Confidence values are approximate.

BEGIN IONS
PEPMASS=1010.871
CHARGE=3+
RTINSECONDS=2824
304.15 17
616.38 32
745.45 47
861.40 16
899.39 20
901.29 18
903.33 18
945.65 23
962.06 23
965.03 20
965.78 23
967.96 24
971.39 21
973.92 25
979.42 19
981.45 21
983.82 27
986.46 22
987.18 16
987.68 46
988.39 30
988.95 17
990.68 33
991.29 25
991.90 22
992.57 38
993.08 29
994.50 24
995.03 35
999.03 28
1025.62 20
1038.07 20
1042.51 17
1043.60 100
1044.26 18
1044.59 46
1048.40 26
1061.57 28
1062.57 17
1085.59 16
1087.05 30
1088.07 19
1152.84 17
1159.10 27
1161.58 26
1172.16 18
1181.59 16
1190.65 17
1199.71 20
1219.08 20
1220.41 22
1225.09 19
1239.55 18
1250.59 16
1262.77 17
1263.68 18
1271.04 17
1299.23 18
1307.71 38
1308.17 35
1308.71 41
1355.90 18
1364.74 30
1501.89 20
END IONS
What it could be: {"GIAQTSLDTGVPVLFGVLTTDSIEQAIER": 0.90}
Monoisotopic mass: 3029.5921 Da
Share of listed intensity explained: 27%
Cleavages seen: 11 of 28
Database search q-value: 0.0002
Observed mass: 3029.591 Da
Order not shown by the fragments: G1-G10, P12-V13, L14-L18, T20-D21, Q25-A26, E28-R29
Fragment assignments: {"304.15": "y2", "616.38": "y5", "745.45": "y6", "945.65": "y8", "1161.58": "y10", "1262.77": "y11", "995.03": "y18^2+", "1044.26": "y19^2+", "1239.55": "b13", "1087.05": "b22^2+", "1307.71": "b26^2+", "1042.51": "y9-H2O", "1025.62": "b11-H2O", "1043.60": "b11 or b21^2+"}

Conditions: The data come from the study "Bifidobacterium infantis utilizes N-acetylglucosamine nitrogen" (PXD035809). Species in the dataset: Bifidobacterium longum subsp. infantis and Bifidobacterium longum subsp. infantis ATCC 15697 = JCM 1222 = DSM 20088. Proteins were digested with trypsin. Acquisition instrument: Orbitrap Fusion. The fragment scans are low resolution (about ±0.5 m/z).